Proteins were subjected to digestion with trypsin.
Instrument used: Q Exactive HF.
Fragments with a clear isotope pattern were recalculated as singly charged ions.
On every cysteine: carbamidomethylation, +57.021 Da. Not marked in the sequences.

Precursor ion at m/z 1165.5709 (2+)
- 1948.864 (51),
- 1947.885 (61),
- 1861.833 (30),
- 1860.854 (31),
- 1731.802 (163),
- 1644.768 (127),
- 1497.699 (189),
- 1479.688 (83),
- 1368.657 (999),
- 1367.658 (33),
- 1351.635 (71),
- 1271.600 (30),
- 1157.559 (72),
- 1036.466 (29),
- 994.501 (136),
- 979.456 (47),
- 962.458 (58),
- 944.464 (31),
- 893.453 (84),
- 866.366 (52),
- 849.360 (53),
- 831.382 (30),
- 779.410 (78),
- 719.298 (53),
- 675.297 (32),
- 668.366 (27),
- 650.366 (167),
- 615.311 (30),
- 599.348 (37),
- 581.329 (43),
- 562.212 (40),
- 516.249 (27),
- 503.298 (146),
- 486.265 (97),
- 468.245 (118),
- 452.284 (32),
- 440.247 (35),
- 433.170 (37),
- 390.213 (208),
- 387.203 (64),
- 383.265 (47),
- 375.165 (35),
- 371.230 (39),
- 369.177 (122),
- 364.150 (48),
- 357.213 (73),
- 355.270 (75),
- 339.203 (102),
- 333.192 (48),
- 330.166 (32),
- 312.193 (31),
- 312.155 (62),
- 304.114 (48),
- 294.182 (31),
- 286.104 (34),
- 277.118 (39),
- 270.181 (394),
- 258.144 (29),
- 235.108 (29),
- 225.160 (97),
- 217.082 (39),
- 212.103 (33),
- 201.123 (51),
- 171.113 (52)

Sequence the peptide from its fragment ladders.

Precursor: m/z 1165.5709; charge: 2+; neutral mass: 2329.127 Da.

Beginning at water plus a proton (19.018), read the y ions from the C-terminus:
y2 333.192: +314.174 = a gap that may be K + W (this step gives no order)
y3 390.213: +57.021 = G
y4 503.298: +113.085 = L/I
y5 650.366: +147.068 = F
y6 779.410: +129.044 = E
y7 893.453: +114.043 = N
y8 994.501: +101.048 = T
y9 1157.559: +163.058 = Y
y10 1271.600: +114.041 = N
y11 1368.657: +97.057 = P
y12 1497.699: +129.042 = E
y13 1644.768: +147.069 = F
y14 1731.802: +87.034 = S
y15 1860.854: +129.052 = E
y16 1947.885: +87.031 = S
Last y ion to MH+: 382.25 = unidentified residues

We read the b series from the N-terminus, starting from a proton (1.007):
b2 171.113: +170.106 = a gap that may be A + V, or G + L/I (this step gives no order)
b3 270.181: +99.068 = V
b4 383.265: +113.084 = L/I

The steps fix <gap 170.106>VLSESFEPNYTNEFLG<gap 314.174>, where a mass stands for residues that they leave open. Read L as L or I.

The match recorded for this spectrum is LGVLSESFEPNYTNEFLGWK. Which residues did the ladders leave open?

The gap of 170.106 is LG, calculated 170.106.
The gap of 314.174 is WK, calculated 314.174.
Peptide mass: 2329.127 Da (calculated).

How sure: confident, 99%
Matched peaks: {"171.11": "b2", "201.12": "internal-LS", "212.10": "internal-PN", "217.08": "internal-SE", "235.11": "internal-SF", "270.18": "b3", "277.12": "internal-FE", "286.10": "internal-SES-H2O", "304.11": "internal-SES", "312.16": "internal-LSE-H2O", "330.17": "internal-LSE", "333.19": "y2", "355.27": "a4", "357.21": "internal-GVLS", "364.15": "internal-ESF", "375.17": "internal-PNY", "383.27": "b4", "390.21": "y3", "452.28": "b5-H2O", "503.30": "y4", "581.33": "b6-H2O", "650.37": "y5", "668.37": "b7-H2O", "719.30": "internal-PNYTNE", "779.41": "y6", "893.45": "y7", "944.46": "b9-H2O", "994.50": "y8", "1157.56": "y9", "1271.60": "y10", "1351.64": "y11-NH3", "1368.66": "y11", "1479.69": "y12-H2O", "1497.70": "y12", "1644.77": "y13", "1731.80": "y14", "1860.85": "y15", "1947.89": "y16"}